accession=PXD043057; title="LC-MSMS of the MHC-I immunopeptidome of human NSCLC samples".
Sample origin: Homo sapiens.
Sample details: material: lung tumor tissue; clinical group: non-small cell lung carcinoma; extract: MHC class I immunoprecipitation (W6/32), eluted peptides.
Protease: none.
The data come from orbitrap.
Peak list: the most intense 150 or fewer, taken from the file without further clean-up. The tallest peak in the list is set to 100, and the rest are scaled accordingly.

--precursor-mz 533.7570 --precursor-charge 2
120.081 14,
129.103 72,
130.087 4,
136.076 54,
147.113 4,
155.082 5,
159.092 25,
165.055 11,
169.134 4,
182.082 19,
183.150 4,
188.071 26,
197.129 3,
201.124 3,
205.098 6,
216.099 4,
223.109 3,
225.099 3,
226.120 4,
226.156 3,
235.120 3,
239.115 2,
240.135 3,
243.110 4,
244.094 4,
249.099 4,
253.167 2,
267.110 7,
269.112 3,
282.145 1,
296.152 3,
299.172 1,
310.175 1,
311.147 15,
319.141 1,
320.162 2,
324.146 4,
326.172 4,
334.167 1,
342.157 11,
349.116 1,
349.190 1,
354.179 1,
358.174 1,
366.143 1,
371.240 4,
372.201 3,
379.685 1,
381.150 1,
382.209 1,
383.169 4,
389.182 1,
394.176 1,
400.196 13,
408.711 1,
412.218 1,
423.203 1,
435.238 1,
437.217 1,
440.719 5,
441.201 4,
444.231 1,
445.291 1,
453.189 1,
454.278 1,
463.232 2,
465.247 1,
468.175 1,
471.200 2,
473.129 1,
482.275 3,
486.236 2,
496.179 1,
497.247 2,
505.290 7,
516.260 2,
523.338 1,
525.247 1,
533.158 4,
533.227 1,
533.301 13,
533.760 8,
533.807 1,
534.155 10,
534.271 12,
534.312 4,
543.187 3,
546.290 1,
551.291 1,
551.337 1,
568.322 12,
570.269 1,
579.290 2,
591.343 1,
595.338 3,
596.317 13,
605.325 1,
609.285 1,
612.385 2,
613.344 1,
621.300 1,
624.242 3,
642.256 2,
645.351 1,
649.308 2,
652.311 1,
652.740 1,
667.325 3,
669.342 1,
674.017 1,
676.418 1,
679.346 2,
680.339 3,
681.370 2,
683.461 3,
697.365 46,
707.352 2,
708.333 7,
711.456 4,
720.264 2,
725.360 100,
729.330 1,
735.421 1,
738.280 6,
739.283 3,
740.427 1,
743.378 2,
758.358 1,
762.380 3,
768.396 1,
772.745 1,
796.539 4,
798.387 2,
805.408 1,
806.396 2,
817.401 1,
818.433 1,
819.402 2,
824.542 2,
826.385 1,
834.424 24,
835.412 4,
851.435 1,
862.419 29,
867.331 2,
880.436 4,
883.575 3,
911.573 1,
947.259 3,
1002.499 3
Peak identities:
ion	m/z
y1 +W	205.098
y2 +H	342.157
y3 +E	471.200
y4 +V	570.269
y5 +P	667.325
y5²⁺	334.167
y6²⁺ +R	412.218
b2 +NE	244.094
b3 +R	400.196
b4 +P	497.247
b5 +V	596.317
b6 +E	725.360
b7 +H	862.419
y2-H2O	324.146
y3-H2O	453.189
y5-H2O	649.308
y6-H2O	805.408
y6-NH3	806.396
b3-NH3	383.169
b5-NH3	579.290
b6-H2O	707.352
b6-NH3	708.333
b6-H2O²⁺	354.179
b7-NH3²⁺	423.203
a2	216.099
a3	372.201
a5	568.322
a6	697.365
a7	834.424
prec-NH3²⁺	525.247
prec²⁺	533.760
int(PVE)	326.172
int(PVEH)	463.232
int(ERPV)	482.275
imm(W)	159.092
Best hit: NERPVEHW [almost certain, 99%]
Modifications: none; Molecular formula: C47H67N15O14; Calculated mass: 1065.4992 Da; Explained intensity: 42%; Organism: Homo sapiens; Measured neutral mass: 1065.499 Da; Residues whose order the peaks leave open: N1-E2